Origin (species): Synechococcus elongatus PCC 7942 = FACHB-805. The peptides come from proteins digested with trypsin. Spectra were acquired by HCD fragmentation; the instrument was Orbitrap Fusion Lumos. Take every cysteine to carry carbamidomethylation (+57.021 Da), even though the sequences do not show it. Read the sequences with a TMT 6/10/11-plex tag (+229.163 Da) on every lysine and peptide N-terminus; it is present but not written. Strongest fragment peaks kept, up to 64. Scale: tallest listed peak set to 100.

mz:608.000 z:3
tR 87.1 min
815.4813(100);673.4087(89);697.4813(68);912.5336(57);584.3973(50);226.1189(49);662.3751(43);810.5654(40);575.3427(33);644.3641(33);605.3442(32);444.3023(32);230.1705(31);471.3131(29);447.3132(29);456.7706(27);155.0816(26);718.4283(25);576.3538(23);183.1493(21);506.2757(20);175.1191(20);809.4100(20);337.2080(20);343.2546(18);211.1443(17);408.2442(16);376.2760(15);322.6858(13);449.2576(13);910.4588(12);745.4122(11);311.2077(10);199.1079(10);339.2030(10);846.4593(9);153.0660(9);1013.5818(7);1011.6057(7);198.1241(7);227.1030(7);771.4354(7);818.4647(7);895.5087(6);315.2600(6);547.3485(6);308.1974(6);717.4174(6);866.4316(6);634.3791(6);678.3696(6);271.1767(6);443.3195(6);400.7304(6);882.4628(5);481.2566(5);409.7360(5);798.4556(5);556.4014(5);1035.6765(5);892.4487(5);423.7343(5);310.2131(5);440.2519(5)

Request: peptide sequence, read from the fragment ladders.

For precursor m/z 608.000 and charge 3+: neutral mass 1820.978 Da.

y series (read from the C-terminus; start 19.018, water plus a proton):
y1 175.1191: +156.1013 = R
y? 506.2757: +331.1566 = a stretch that the mass alone does not identify
y? 605.3442: +99.0685 = V
y? 718.4283: +113.0841 = L/I
y? 815.4813: +97.0530 = P
y? 912.5336: +97.0523 = P
y? 1013.5818: +101.0482 = T
Last y ion to whole peptide (MH+): 808.40 = a stretch that the mass alone does not identify

b series read N-terminus first; origin at a proton (1.007):
b1 343.2546: +342.2473 = L/I with the terminal +229.16
b2 444.3023: +101.0477 = T
b3 575.3427: +131.0404 = M
b4 662.3751: +87.0324 = S
b5 809.4100: +147.0349 = M(+15.99)
b6 910.4588: +101.0488 = T

What the steps support is LTMSM[Oxidation]TPPLV[331.1566]R; they leave the rest open. I and L are not distinguished.

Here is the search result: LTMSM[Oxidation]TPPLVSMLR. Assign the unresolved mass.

SML accounts for the 331.1566 gap (calc. 331.157).
Its calculated mass is 1820.977 Da, and the precursor gives 1820.978.

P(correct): 99%
Fragment ions:
m/z 175.1191: y1
m/z 183.1493: int. PL-CO
m/z 199.1079: int. TP
m/z 211.1443: int. PL
m/z 230.1705: whole tag
m/z 271.1767: y2-NH3
m/z 308.1974: int. PPL
m/z 310.2131: int. PLV
m/z 315.2600: a1
m/z 343.2546: b1
m/z 408.2442: y7++
m/z 444.3023: b2
m/z 456.7706: y8++
m/z 506.2757: y4
m/z 547.3485: a3
m/z 575.3427: b3
m/z 576.3538: b3 M+1
m/z 605.3442: y5
m/z 634.3791: a4
m/z 644.3641: b4-H2O
m/z 662.3751: b4
m/z 718.4283: y6
m/z 745.4122: b5-CH4SO
m/z 798.4556: y7-NH3
m/z 809.4100: b5
m/z 815.4813: y7
m/z 846.4593: b6-CH4SO
m/z 882.4628: a6
m/z 892.4487: b6-H2O
m/z 895.5087: y8-NH3
m/z 910.4588: b6
m/z 912.5336: y8
m/z 1013.5818: y9